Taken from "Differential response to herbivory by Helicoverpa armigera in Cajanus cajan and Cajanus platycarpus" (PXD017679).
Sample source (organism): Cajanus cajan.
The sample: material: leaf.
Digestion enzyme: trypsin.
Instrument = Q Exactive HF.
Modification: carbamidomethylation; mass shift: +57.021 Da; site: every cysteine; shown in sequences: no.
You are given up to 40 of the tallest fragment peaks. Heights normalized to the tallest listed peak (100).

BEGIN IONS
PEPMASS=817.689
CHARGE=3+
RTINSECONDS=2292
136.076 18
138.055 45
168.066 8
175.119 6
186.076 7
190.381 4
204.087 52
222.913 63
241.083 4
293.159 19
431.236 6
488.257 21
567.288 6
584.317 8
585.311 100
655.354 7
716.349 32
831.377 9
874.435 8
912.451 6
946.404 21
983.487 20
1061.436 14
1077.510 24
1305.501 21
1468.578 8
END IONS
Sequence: KQQQAAQEAYDEDDDMPGGAQR - 99%
Mods: none
Share of listed intensity explained: 60%
From protein: DnaJ protein isogeny ANJ1 (KK1_038968, A0A151RB53)
Position in protein: 425-446
Organism: Cajanus cajan
Measured neutral mass: 2450.045 Da
Ion assignments: {"585.311": "y6", "716.349": "y7", "946.404": "y9", "488.257": "y5", "1305.501": "y12", "983.487": "b9", "293.159": "y6 2+", "136.076": "imm(Y)", "1061.436": "y10", "831.377": "y8", "584.317": "b5", "1468.578": "y13", "655.354": "b6", "175.119": "y1", "567.288": "b5-NH3", "431.236": "y4", "912.451": "b8"}